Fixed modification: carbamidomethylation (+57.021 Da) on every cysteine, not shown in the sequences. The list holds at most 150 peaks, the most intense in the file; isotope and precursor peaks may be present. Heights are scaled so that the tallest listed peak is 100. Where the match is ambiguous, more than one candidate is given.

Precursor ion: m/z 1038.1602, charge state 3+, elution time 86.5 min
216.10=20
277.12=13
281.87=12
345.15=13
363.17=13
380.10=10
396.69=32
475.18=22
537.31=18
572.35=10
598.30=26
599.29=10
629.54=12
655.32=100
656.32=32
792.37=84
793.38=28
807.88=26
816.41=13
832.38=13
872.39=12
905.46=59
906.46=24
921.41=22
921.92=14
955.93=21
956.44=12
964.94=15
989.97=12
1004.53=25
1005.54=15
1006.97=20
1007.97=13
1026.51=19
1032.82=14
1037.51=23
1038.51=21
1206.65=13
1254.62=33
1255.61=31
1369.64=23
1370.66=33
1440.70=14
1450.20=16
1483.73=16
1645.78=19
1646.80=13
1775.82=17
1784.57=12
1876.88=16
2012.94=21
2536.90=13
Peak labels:
y4: 598.30
y5 +G: 655.32
y6 +H: 792.37
y6++: 396.69
y7 +L: 905.46
y8 +V: 1004.53
y10 +SY: 1254.62
y11 +D: 1369.64
y13 +YL: 1645.78
y16 +HTE: 2012.94
y16++: 1006.97
b2 +QS: 216.10
b3 +F: 363.17
b4-NH3: 475.18
b8-H2O: 832.38
b16-NH3++: 921.41
b17-NH3++: 964.94
internal FE: 277.12
y5 isotope: 656.32
y6 isotope: 793.38
y7 isotope: 906.46
b16-NH3++ isotope: 921.92
y8 isotope: 1005.54
y10 isotope: 1255.61
y11 isotope: 1370.66
y13 isotope: 1646.80
Potential peptides:
* QSFESSLAHLHTEYLDSYVLHGPYYR - 0.90
Chemical formula: C143H202N36O43
Monoisotopic mass: 3111.4726 Da
Precursor error: -4.5 ppm
Intensity explained: 66%
Bond coverage: 11 of 25
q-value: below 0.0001
Protein: Putative 2,5-diketo-D-gluconic acid reductase (NITMOv2_2022, A0A0K2GC65)
Taxon: Nitrospira moscoviensis
Neutral mass: 3111.459 Da
Residues the ladder does not order: Q1-S2, E4-L10, H11-E13, Y14-L15, S17-Y18, P23-R26

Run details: Sampled organism(s): Nitrospira moscoviensis. The sample: run type: fraction series; strain: M-1; genome: NZ_CP011801.1; material: cells; medium: NOB mineral salts medium with nitrite; setting: membrane bioreactor, steady state; extract: soluble protein fraction, high pH reversed-phase fractionated; fraction: high pH fraction 6. Proteins were proteolysed with trypsin. MS used: Q Exactive.